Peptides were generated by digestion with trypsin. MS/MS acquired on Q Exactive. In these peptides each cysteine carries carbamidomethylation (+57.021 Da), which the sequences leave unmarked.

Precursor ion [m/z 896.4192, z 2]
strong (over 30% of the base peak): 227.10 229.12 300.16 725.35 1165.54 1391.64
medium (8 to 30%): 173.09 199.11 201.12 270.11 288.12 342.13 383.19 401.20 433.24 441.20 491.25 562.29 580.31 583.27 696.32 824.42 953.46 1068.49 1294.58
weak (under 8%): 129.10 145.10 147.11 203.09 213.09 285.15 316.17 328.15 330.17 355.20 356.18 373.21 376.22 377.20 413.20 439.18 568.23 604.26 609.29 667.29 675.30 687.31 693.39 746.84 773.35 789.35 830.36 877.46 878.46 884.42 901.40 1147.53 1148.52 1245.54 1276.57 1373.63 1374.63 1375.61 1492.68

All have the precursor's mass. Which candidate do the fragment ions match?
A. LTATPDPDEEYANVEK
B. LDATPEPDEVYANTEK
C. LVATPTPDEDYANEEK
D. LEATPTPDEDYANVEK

B, that is, LDATPEPDEVYANTEK. Looking at matched b and y ions, we get 2 for A, 18 for B, 1 for C and 1 for D.

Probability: 99%
Fragment ions:
147.11  y1
377.20  y3
491.25  y4
562.29  y5
725.35  y6
824.42  y7
953.46  y8
1068.49  y9
1165.54  y10
583.27  y10(2+)
1294.58  y11
1391.64  y12
696.32  y12(2+)
1492.68  y13
746.84  y13(2+)
229.12  b2
300.16  b3
401.20  b4
129.10  y1-H2O
1147.53  y10-H2O
1148.52  y10-NH3
1276.57  y11-H2O
1373.63  y12-H2O
687.31  y12-H2O(2+)
773.35  y14-H2O(2+)
383.19  b4-H2O
609.29  b6-H2O
201.12  a2
373.21  a4
145.10  internal AT-CO
173.09  internal AT
199.11  internal TP
213.09  internal PD
227.10  internal PE
270.11  internal DAT-H2O
288.12  internal DAT
328.15  internal TPE
342.13  internal EPD
439.18  internal PEPD
441.20  internal PDEV
568.23  internal PEPDE
604.26  internal PDEVY
667.29  internal PEPDEV
675.30  internal PDEVYA
1374.63  y12-H2O 13C